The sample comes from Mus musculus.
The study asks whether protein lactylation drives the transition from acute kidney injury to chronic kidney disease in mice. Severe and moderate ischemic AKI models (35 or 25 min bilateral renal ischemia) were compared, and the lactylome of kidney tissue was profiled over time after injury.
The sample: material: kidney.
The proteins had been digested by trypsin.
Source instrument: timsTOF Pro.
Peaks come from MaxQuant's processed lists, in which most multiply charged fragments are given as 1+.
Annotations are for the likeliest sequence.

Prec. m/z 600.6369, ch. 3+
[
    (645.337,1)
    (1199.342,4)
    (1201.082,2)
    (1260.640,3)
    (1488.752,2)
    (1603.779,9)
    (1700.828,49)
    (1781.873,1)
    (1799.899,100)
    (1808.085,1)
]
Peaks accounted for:
- 645.337: y(5)
- 1260.640: y(9)
- 1488.752: y(11)
- 1603.779: y(12)
- 1700.828: y(13)
- 1799.899: precursor
Candidates, best first:
  VPDDIYK[hydroxyisobutyryl]THLENNR (0.40)
Observed mass: 1798.889 Da